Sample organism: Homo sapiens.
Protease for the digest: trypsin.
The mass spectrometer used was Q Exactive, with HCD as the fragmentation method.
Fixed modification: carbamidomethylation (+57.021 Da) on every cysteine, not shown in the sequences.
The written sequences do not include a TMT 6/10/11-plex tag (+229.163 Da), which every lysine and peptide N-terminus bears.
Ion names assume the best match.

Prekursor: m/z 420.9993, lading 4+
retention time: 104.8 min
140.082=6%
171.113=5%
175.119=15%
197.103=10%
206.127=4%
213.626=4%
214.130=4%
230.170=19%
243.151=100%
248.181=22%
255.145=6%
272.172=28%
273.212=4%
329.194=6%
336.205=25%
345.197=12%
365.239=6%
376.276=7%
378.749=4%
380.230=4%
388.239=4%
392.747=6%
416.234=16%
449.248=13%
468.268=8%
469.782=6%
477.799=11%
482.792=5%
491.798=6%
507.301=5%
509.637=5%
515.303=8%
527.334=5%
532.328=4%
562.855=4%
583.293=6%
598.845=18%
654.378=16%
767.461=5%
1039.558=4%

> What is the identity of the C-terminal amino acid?
Arginine (R).

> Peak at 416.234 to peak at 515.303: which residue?
The match is valine (V): gap 99.069, residue mass 99.068.

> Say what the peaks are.
175.119,y1 +R
272.172,y2 +P
243.151,y4²⁺ +GR
449.248,y8²⁺
345.197,b1 +D
416.234,b2 +A
515.303,b3 +V
336.205,b4²⁺ +R
392.747,b5²⁺ +I
491.798,b7²⁺ +PT
598.845,b9²⁺ +VD
255.145,y2-NH3
206.127,y3-NH3²⁺
468.268,y4-NH3
583.293,y5-NH3
654.378,b4-NH3
767.461,b5-NH3
482.792,b7-H2O²⁺
532.328,b8-H2O²⁺
388.239,a2
171.113,int. AV
214.130,int. GR
230.170,whole tag

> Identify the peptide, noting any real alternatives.
DAVRIPTVDGRPR (99%)

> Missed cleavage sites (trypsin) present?
1 skipped, after R4.

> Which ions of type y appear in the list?
y1, y2, y4 and y8.

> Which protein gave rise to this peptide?
NHS-like protein 3 (NHSL3, Q9P206), residues 193 to 205.